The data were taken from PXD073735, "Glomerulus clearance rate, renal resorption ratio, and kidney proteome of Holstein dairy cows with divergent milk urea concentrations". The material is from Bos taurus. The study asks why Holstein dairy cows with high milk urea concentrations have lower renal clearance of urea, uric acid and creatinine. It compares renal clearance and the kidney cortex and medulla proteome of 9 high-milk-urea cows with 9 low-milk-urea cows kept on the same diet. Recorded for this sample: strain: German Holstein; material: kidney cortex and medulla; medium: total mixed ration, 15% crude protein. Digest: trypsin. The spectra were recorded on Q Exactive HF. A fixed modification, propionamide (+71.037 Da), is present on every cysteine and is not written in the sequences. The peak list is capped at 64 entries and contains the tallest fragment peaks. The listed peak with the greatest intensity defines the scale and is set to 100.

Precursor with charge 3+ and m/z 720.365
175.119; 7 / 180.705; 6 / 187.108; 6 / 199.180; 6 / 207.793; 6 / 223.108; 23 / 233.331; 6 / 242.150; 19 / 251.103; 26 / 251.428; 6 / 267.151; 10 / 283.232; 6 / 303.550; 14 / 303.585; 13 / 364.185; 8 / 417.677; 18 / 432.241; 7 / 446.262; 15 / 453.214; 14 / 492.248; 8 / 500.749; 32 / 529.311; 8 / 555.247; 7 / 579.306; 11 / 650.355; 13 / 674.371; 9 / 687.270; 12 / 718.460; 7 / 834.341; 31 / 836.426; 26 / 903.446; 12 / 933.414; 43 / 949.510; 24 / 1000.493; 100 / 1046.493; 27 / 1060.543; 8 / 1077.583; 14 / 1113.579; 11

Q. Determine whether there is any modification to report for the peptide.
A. Yes, it has oxidation on M6.

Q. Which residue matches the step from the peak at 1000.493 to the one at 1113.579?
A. The gap comes to 113.086. The residue that fits is leucine or isoleucine (L/I), residue mass 113.084.

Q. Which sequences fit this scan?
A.
* SHDLSM(+15.99)FVLLPNDIDGLEK 99%

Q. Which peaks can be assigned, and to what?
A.
446.262 → y4
674.371 → y6
903.446 → y8
1000.493 → y9
500.749 → y9²⁺
1113.579 → y10
453.214 → b4
687.270 → b6
834.341 → b7
417.677 → b7²⁺
933.414 → b8
1046.493 → b9
Likely co-fragmented peptide: SYIQLWAFDAVK/2 at m/z 720.88, with b2 251.103, b3 364.185, b4 492.248, y6 650.355, y7 836.426, y8 949.510